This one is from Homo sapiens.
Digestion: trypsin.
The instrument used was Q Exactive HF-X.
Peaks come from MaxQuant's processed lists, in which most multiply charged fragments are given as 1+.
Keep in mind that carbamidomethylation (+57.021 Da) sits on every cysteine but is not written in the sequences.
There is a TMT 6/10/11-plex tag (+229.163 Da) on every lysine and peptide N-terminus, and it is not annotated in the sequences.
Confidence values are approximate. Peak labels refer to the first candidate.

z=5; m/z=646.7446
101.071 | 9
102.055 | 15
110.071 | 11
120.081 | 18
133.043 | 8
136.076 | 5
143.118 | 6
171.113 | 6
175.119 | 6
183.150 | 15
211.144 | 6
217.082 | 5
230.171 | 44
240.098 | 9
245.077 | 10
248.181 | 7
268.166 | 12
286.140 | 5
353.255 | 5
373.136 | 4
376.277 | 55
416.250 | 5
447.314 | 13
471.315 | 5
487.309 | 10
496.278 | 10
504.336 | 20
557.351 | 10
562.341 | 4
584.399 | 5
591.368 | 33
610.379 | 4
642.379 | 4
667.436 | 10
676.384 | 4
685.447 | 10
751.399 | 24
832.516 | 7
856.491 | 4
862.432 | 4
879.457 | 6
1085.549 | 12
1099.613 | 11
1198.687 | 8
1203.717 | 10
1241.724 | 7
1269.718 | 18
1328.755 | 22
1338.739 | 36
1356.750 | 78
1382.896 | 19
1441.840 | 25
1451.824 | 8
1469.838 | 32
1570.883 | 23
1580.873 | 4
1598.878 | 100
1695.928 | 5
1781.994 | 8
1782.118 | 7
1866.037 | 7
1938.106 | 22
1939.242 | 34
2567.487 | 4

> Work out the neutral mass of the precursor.
3228.687 Da, obtained as 5 × (m/z − 1.00728).

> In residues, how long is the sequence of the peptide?
24 residues long.

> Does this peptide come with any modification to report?
Modifications to report: none.

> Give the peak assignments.
* 376.277 = y1 +K
* 504.336 = y2 +Q
* 591.368 = y3 +S
* 751.399 = y4 +C
* 879.457 = y5 +Q
* 416.250 = b1 +W
* 1099.613 = b7
* 1198.687 = b8 +V
* 1269.718 = b9 +A
* 1356.750 = b10 +S
* 1469.838 = b11 +I
* 1598.878 = b12 +E
* 1695.928 = b13 +P
* 1866.037 = b15 +LG
* 487.309 = y2-NH3
* 862.432 = y5-NH3
* 856.491 = b5-NH3
* 1338.739 = b10-H2O
* 1451.824 = b11-H2O
* 1580.873 = b12-H2O
* 1241.724 = a9
* 1328.755 = a10
* 1441.840 = a11
* 1570.883 = a12
* 143.118 = int. VA-CO
* 171.113 = int. VA
* 183.150 = int. PL-CO
* 211.144 = int. PL
* 217.082 = int. DE-CO
* 245.077 = int. DE
* 268.166 = int. PLG
* 286.140 = int. GLD
* 373.136 = int. DEQ
* 496.278 = int. PLGLD
* 101.071 = Imm-Q
* 102.055 = Imm-E
* 133.043 = Imm-C(cam)
* 230.171 = whole tag

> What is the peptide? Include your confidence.
WLSTRPEVASIEPLGLDEQQCSQK
How sure: very high
Other contenders: -

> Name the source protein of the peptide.
Nuclear pore membrane glycoprotein 210 (NUP210, Q8TEM1), residues 56 to 79.

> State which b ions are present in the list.
b1, b7, b8, b9, b10, b11, b12, b13 and b15.

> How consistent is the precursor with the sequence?
The theoretical m/z is 646.7444, which gives an error of +0.4 ppm.

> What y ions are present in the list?
y1, y2, y3, y4 and y5.